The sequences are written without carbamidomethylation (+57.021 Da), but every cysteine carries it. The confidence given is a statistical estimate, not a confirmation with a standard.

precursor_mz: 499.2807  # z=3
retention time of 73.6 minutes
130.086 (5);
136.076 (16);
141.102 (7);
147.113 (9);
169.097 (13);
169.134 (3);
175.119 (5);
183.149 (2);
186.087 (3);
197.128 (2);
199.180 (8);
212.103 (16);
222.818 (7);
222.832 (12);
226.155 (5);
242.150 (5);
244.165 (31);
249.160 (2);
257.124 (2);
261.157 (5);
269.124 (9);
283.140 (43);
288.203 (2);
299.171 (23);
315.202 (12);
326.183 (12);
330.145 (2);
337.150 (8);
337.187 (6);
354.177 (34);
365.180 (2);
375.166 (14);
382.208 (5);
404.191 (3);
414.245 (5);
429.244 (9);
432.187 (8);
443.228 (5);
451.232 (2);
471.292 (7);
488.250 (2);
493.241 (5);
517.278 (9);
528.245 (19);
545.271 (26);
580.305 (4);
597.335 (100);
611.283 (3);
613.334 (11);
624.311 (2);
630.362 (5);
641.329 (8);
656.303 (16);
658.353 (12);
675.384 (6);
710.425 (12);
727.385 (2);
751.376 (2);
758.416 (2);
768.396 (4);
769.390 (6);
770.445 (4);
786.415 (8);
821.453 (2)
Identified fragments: [(130.09, "y1-17"), (136.08, "Y immonium"), (141.10, "int(PA-28)"), (147.11, "y1"), (169.10, "int(PA)"), (186.09, "int(AN)"), (212.10, "int(PN)"), (226.16, "y2-18"), (242.15, "int(LQ)"), (244.17, "y2"), (257.12, "int(ANA)"), (269.12, "int(GPN)"), (283.14, "int(PAN)"), (299.17, "y6^2+"), (315.20, "y3"), (354.18, "int(PANA)"), (365.18, "b4-17"), (375.17, "int(PNY)"), (382.21, "b4"), (429.24, "y4"), (432.19, "int(GPNY)"), (451.23, "int(PANAP)"), (488.25, "int(PNYL)"), (517.28, "a5"), (528.25, "b5-17"), (545.27, "b5"), (580.31, "y6-17"), (597.34, "y6"), (630.36, "a6"), (641.33, "b6-17"), (658.35, "b6"), (710.43, "y7"), (758.42, "a7"), (768.40, "b7-18"), (769.39, "b7-17"), (786.42, "b7"), (821.45, "y8-17")]
Peptide call: LGPNYLQIPANAPK
Probability: 50%
Close rivals: LGPNYLQLPANAPK (50%)
The I/L forms fit the peaks equally well.

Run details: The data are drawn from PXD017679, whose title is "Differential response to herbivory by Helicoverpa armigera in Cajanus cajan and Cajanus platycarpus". The sample analysed here came from Cajanus cajan. The peptides come from proteins digested with trypsin. The instrument used was Q Exactive HF.